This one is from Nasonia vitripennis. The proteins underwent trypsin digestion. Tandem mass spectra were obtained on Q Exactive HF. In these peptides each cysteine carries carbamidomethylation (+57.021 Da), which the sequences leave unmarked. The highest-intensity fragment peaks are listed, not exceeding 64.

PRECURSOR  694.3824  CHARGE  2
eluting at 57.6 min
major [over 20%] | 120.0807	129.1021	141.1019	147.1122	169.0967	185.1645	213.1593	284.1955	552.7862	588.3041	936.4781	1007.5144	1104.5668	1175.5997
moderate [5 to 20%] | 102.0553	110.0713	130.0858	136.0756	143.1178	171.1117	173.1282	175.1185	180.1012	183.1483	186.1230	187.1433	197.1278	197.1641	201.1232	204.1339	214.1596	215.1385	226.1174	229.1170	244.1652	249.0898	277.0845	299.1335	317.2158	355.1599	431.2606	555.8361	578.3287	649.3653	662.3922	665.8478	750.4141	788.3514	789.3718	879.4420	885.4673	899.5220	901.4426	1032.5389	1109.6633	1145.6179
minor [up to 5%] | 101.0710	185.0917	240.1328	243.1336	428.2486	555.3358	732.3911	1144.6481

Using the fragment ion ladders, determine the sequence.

A neutral mass of 1386.750 Da follows from the precursor at m/z 694.3824 with charge 2+.

The y series is read from the C-terminus and starts from water plus a proton (19.018):
y1 147.1122: +128.0944 = K
y2 204.1339: +57.0217 = G
y3 317.2158: +113.0819 = L/I
y4 431.2606: +114.0448 = N
y5 578.3287: +147.0681 = F
y6 649.3653: +71.0366 = A
y7 750.4141: +101.0488 = T
y(n) 936.4781: +186.0640 = maybe W, or A + D, or E + G; order not shown
y(n) 1007.5144: +71.0363 = A
y(n) 1104.5668: +97.0524 = P
y(n) 1175.5997: +71.0329 = A
Spacing between the final y ion and MH+: 212.16 = maybe L/I + V; order not shown

We read the b series from the N-terminus, starting from a proton (1.007):
b2 213.1593: +212.1520 = maybe L/I + V; order not shown
b3 284.1955: +71.0362 = A

Together the steps give {212.1520}APA{186.0640}TAFNLGK, with each open stretch written as its mass. I and L are not distinguished.

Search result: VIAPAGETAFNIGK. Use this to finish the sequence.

VI weighs 212.152, for the gap of 212.1520.
GE weighs 186.064, for the gap of 186.0640.
Whole peptide: calculated 1386.751 Da, measured 1386.750.

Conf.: high, 99%
Marked peaks: 102.0553 -> imm(E), 120.0807 -> imm(F), 129.1021 -> y1-H2O, 130.0858 -> y1-NH3, 141.1019 -> int AP-CO, 143.1178 -> int IG-CO, 147.1122 -> y1, 169.0967 -> int AP, 171.1117 -> int IG, 185.1645 -> a2, 186.1230 -> y2-H2O, 204.1339 -> y2, 213.1593 -> b2, 226.1174 -> int PAG, 240.1328 -> int APA, 284.1955 -> b3, 317.2158 -> y3, 355.1599 -> int PAGE, 431.2606 -> y4, 552.7862 -> y11 2+, 578.3287 -> y5, 588.3041 -> y12 2+, 649.3653 -> y6, 750.4141 -> y7, 936.4781 -> y9, 1007.5144 -> y10, 1104.5668 -> y11, 1175.5997 -> y12